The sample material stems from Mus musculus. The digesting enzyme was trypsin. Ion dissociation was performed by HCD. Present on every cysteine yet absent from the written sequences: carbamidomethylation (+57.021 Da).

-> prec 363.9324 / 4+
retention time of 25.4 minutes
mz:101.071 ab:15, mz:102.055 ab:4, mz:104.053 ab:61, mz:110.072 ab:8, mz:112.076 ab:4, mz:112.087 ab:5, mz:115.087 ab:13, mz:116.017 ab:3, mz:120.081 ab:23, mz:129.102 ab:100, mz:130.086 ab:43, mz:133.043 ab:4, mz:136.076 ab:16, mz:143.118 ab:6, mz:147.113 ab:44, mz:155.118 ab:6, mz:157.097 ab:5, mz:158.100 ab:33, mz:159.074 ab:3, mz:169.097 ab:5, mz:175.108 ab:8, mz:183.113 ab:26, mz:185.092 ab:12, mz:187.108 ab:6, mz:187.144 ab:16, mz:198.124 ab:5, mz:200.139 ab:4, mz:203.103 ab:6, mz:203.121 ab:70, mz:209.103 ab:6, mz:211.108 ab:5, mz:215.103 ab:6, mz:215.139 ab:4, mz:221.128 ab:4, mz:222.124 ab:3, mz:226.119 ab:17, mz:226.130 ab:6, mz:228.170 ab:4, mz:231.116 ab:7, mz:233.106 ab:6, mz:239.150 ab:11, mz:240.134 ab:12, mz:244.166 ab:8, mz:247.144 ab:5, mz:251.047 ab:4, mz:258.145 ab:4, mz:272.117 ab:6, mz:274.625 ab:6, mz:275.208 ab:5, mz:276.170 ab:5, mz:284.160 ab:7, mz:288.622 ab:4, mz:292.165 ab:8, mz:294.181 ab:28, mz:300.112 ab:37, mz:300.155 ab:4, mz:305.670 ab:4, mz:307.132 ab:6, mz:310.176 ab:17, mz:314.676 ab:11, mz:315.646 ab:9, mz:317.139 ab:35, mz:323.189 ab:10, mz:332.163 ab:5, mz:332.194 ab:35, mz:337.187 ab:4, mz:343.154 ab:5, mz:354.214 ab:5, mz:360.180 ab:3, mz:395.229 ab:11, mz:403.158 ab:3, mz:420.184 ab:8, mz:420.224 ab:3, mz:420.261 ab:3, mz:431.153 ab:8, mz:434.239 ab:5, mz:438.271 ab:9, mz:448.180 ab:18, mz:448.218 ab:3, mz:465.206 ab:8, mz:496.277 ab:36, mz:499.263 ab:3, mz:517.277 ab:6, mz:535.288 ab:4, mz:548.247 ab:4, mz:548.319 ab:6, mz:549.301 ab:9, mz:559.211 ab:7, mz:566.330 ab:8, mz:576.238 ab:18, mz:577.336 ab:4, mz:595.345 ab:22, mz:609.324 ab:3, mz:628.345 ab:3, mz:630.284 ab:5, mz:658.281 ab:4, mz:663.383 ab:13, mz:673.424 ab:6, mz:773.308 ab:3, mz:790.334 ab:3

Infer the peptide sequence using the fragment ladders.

For precursor m/z 363.9324 and charge 4+: neutral mass 1451.700 Da.

From the C-terminus, the y series, with water plus one proton (19.018) as its origin:
y1 147.113: +128.095 = K
y2 310.176: +163.063 = Y
y3 438.271: +128.095 = K
y4 566.330: +128.059 = Q
y5 663.383: +97.053 = P
Difference between MH+ and the last y ion: 789.32 = residues not identified by this step

We read the b series from the N-terminus, starting from a proton (1.007):
b2 317.139: +316.132 = a gap (could be C(+57.02) + R, in either order)
b3 448.180: +131.041 = M
b4 576.238: +128.058 = Q
b6 790.334: +214.096 = a gap (could be D + V, in either order)

Partial sequence: {316.132}MQ{214.096}PQKYK.

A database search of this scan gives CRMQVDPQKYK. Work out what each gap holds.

- C[Carbamidomethyl]R: calculated 316.132, observed 316.132
- VD: calculated 214.095, observed 214.096
Total: 1451.701 Da calculated, 1451.700 Da from the precursor.

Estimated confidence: 99%
Peak annotations: 129.102 y(1)-18, 104.053 M immonium, 147.113 y(1), 130.086 y(1)-17, 300.112 b(2)-17, 317.139 b(2), 332.194 y(5)^2, 576.238 b(4), 448.180 b(3), 310.176 y(2), 136.076 Y immonium, 101.071 Q immonium, 663.383 y(5), 438.271 y(3), 549.301 y(4)-17, 420.184 a(3), 431.153 b(3)-17, 292.165 y(2)-18, 566.330 y(4), 559.211 b(4)-17, 548.319 y(4)-18, 517.277 internal PQKY, 354.214 internal PQK, 112.087 R-17 immonium, 288.622 b(4)^2, 133.043 a(1), 658.281 b(5)-17, 420.224 internal QKY, 790.334 b(6), 420.261 y(3)-18, 773.308 b(6)-17, 159.074 b(2)^2